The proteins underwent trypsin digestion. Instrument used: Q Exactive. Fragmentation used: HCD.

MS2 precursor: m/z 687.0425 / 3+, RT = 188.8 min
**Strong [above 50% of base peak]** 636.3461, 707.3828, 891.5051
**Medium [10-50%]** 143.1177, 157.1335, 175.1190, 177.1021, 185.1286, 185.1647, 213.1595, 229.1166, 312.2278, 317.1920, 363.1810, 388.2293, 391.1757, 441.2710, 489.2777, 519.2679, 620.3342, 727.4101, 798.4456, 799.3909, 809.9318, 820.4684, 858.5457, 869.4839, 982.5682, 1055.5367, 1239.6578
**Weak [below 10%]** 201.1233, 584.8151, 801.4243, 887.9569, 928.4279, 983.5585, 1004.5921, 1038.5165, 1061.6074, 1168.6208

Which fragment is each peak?
175.12: y_1 +R
317.19: y_3 +AA
388.23: y_4 +A
489.28: y_5 +T
636.35: y_6 +F
707.38: y_7 +A
820.47: y_8 +L
891.51: y_9 +A
1004.59: y_10 +I
1061.61: y_11 +G
809.93: y_17(2+)
213.16: b_2 +VI
312.23: b_3 +V
441.27: b_4 +E
1055.54: b_11
1168.62: b_12 +I
1239.66: b_13 +A
801.42: y_17-NH3(2+)
1038.52: b_11-NH3
185.16: a_2
157.13: internal IA-CO
185.13: internal IA
201.12: internal VE-CO
229.12: internal VE

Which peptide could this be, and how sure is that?
  VIVEPTSGNTGIALAFTAAAR (confidence 0.99)

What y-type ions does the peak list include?
y1, y3, y4, y5, y6, y7, y8, y9, y10, y11 and y17.

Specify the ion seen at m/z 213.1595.
That peak, m/z 213.1595, is b_2: the first 2 residues (VI), charge 1+.

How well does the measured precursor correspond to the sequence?
From the calculated m/z, 687.0443, an error of -2.6 ppm follows.